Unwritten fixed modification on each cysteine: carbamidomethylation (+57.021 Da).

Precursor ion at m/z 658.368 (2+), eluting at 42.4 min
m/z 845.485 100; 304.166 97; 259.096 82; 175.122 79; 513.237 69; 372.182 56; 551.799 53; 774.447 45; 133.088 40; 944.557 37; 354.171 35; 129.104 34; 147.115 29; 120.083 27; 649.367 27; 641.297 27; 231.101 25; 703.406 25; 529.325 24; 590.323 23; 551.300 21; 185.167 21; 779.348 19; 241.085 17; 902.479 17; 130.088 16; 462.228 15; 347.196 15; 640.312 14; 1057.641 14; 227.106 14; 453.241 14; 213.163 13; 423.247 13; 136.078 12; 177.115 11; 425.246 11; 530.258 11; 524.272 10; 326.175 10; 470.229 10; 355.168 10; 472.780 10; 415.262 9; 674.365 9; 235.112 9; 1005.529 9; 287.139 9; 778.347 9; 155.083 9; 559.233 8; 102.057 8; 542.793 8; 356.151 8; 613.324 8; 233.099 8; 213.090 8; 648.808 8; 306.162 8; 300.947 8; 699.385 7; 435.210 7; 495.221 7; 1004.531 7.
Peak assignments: 147.12 (y1), 347.20 (y3), 462.23 (y4), 590.32 (y5), 703.41 (y6), 774.45 (y7), 845.49 (y8), 423.25 (y8++), 944.56 (y9), 472.78 (y9++), 1057.64 (y10), 529.33 (y10++), 259.10 (b2), 372.18 (b3), 613.32 (b6), 129.10 (y1-H2O), 130.09 (y1-NH3), 241.09 (b2-H2O), 354.17 (b3-H2O), 453.24 (b4-H2O), 102.06 (a1), 231.10 (a2), 649.37 (prec-H2O++), 185.17 (internal LV-CO), 213.16 (internal LV)
Interpretation: EELVAAIKDAEK - almost certain, 99%
Bonds covered: 9 of 11
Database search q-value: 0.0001
Protein match: 3D-(3,5/4)-trihydroxycyclohexane-1,2-dione acylhydrolase (Decyclizing) (iolD, A0A1D2LCV4)
Protein's organism: Brochothrix thermosphacta
Measured neutral mass: 1314.721 Da

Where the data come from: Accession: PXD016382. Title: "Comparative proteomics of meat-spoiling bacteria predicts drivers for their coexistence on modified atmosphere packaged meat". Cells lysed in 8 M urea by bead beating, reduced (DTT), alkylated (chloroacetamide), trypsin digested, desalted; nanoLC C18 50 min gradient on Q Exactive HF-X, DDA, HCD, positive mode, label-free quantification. Experimental condition: material: bacterial cells; medium: meat simulation medium; time: exponential growth phase. Proteins were cut into peptides with trypsin. Instrument: Q Exactive HF-X; fragmentation: HCD.